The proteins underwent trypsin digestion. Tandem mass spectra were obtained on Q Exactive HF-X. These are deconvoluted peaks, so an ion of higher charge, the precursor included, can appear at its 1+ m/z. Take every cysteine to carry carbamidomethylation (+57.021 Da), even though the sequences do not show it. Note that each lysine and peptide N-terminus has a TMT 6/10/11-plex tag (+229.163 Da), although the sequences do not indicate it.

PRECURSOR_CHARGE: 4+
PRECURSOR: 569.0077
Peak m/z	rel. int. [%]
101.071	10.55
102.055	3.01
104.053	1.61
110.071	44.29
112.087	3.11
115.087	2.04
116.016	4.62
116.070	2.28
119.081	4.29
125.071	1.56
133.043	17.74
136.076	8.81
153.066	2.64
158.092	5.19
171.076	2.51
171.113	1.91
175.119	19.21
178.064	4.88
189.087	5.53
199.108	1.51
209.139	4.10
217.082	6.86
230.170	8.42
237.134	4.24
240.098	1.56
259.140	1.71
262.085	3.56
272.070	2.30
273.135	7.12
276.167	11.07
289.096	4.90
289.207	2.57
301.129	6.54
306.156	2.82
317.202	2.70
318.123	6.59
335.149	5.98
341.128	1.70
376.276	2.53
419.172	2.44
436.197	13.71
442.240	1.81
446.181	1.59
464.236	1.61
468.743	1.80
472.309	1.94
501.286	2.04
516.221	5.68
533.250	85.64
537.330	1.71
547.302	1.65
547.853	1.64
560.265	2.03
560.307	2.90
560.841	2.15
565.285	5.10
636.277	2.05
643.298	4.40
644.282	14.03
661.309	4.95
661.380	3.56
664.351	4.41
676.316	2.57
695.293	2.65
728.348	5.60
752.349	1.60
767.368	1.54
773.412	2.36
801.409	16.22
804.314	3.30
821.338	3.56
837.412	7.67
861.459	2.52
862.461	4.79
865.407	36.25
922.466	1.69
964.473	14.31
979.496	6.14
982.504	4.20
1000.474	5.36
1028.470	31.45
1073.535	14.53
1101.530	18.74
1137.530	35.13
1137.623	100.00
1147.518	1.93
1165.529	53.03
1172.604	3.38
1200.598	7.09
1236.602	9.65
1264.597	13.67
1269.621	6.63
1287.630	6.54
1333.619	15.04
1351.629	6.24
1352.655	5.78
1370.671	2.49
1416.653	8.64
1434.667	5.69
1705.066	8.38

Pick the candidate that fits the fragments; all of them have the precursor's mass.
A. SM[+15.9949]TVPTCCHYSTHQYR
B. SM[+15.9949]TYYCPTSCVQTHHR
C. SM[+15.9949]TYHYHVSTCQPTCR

Candidate C.

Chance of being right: 0.99
Ions assigned:
| m/z | ion |
|---|---|
| 175.119 | y1 |
| 335.149 | y2 |
| 436.197 | y3 |
| 533.250 | y4 |
| 661.309 | y5 |
| 821.338 | y6 |
| 317.202 | b1 |
| 464.236 | b2 |
| 565.285 | b3 |
| 728.348 | b4 |
| 865.407 | b5 |
| 1028.470 | b6 |
| 1165.529 | b7 |
| 1264.597 | b8 |
| 1351.629 | b9 |
| 676.316 | b9 2+ |
| 158.092 | y1-NH3 |
| 318.123 | y2-NH3 |
| 419.172 | y3-NH3 |
| 516.221 | y4-NH3 |
| 643.298 | y5-H2O |
| 644.282 | y5-NH3 |
| 804.314 | y6-NH3 |
| 501.286 | b3-CH4SO |
| 664.351 | b4-CH4SO |
| 801.409 | b5-CH4SO |
| 964.473 | b6-CH4SO |
| 1101.530 | b7-CH4SO |
| 1147.518 | b7-H2O |
| 1200.598 | b8-CH4SO |
| 1287.630 | b9-CH4SO |
| 1333.619 | b9-H2O |
| 1434.667 | b10-H2O |
| 289.207 | a1 |
| 837.412 | a5 |
| 1000.474 | a6 |
| 1137.530 | a7 |
| 1236.602 | a8 |
| 171.076 | int ST-H2O |
| 171.113 | int PT-CO |
| 189.087 | int ST |
| 199.108 | int PT |
| 209.139 | int HV-CO |
| 237.134 | int HV |
| 262.085 | int TC |
| 273.135 | int YH-CO |
| 289.096 | int CQ |
| 301.129 | int YH |
| 101.071 | Q immonium |
| 104.053 | M immonium |
| 110.071 | H immonium |
| 112.087 | R-NH3 immonium |
| 133.043 | C(cam) immonium |
| 136.076 | Y immonium |
| 230.170 | cleaved tag |